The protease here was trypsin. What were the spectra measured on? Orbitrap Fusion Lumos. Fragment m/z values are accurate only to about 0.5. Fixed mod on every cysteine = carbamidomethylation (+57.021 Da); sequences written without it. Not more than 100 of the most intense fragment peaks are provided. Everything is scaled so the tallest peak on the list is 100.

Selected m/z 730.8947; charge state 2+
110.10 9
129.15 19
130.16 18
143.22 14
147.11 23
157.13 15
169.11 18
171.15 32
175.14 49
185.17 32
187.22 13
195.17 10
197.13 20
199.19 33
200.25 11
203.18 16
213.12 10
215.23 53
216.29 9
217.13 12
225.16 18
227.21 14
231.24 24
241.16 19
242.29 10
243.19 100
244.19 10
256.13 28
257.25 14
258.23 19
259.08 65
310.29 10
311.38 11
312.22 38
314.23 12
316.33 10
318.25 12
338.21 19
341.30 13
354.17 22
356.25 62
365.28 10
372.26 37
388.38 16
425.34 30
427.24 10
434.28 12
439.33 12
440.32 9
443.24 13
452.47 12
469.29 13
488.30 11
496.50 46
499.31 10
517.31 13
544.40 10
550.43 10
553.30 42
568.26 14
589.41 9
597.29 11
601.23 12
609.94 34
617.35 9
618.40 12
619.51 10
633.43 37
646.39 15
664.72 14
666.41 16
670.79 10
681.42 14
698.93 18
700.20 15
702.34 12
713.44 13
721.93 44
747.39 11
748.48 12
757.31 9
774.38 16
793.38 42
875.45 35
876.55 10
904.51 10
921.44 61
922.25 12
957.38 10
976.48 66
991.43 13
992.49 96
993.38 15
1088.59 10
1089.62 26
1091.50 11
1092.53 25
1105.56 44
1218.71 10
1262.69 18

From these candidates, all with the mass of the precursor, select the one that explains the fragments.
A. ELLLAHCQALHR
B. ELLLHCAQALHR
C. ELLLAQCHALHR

C, peptide ELLLAQCHALHR.

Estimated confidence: 99%
Peak identities: b2 = 243.19; y8 = 992.49; b3 = 356.25; y7 = 921.44; a2 = 215.23; y1 = 175.14; y4 or y8++ = 496.50; prec-H2O++ = 721.93; y9 = 1105.56; y6 = 793.38; y9++ = 553.30; y2 = 312.22; y5 = 633.43; y10++ = 609.94; y3 = 425.34; b3-H2O = 338.21; b2-H2O = 225.16; y11++ = 666.41; y1-H2O = 157.13; y8 iso1 = 993.38; b4 = 469.29; y7 iso1 = 922.25; y9-NH3 = 1088.59; y10 = 1218.71; immonium H = 110.10